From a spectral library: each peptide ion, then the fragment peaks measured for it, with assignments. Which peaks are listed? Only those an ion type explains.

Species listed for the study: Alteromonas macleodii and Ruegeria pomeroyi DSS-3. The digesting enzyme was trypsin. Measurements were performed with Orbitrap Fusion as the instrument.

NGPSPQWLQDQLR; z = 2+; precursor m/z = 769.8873
* 155.081 / 0.04 = int(GP)
* 157.097 / 0.12 = int(PS-CO)
* 167.081 / 0.05 = int(PS-H2O)
* 172.071 / 0.06 = b2
* 175.119 / 0.17 = y1
* 185.092 / 0.11 = int(PS)
* 198.123 / 0.06 = int(PQ-CO)
* 224.103 / 0.19 = int(GPS-H2O)
* 226.118 / 0.38 = int(PQ)
* 242.112 / 0.05 = int(GPS)
* 252.097 / 0.15 = b3-NH3
* 269.124 / 0.15 = b3
* 288.202 / 0.06 = y2
* 338.145 / 0.13 = b4-H2O
* 339.128 / 0.09 = b4-NH3
* 356.155 / 0.05 = b4
* 412.197 / 0.12 = int(PQW)
* 416.261 / 0.28 = y3
* 525.281 / 0.04 = int(PQWL)
* 531.288 / 0.19 = y4
* 534.783 / 0.05 = y8-H2O 2+
* 583.800 / 0.11 = y9-NH3 2+
* 592.313 / 0.50 = y9 2+
* 642.322 / 0.05 = y5-NH3
* 659.346 / 0.34 = y5
* 684.355 / 0.06 = y11 2+
* 772.429 / 0.51 = y6
* 958.508 / 0.67 = y7
* 1069.542 / 0.09 = y8-NH3
* 1086.566 / 0.15 = y8
* 1166.590 / 0.04 = y9-NH3
* 1183.619 / 1.00 = y9
* 1270.650 / 0.18 = y10
* 1367.703 / 0.05 = y11
ID confidence: 99%